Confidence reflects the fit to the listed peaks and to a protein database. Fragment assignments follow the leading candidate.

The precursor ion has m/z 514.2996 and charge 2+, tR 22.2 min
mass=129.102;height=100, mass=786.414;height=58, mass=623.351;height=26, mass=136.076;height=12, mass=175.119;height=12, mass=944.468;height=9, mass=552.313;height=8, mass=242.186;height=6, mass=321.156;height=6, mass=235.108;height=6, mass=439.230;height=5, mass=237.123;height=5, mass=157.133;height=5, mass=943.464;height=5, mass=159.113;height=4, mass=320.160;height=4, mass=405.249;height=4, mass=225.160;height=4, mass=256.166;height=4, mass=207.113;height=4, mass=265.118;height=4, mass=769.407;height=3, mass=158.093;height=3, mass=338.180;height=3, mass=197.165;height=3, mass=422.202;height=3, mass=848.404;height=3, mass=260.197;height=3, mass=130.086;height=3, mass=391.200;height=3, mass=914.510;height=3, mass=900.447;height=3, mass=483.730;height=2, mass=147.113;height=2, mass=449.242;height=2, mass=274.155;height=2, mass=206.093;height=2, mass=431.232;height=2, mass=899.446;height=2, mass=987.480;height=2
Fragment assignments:
Y immonium	136.08
y1-NH3	158.09
y1	175.12
YA-CO internal	207.11
b2-NH3	225.16
YA internal	235.11
TY-CO internal	237.12
b2	242.19
TY internal	265.12
y2-NH3	321.16
y2	338.18
b3	405.25
y3-NH3	422.20
y3	439.23
y7-NH3++	449.24
y4	552.31
y5	623.35
y6	786.41
y7	914.51
Hits:
- LKYALTYR, 99%
Calculated monoisotopic mass: 1026.5862 Da
Cleavages seen: 7 of 7
Measured neutral mass: 1026.585 Da
Order taken from the database: none

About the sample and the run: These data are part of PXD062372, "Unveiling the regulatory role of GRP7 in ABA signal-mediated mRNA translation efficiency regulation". The origin of the sample is Arabidopsis thaliana. Sample details: material: seedlings, 3 days old; strain: Col-0; genotype: pACTIN2::FLAG-eL18y transgenic; extract: anti-FLAG immunoprecipitate; method: in-gel digest, nanoLC-MS/MS Q Exactive. Digestion: trypsin. The experiment used HCD for fragmentation.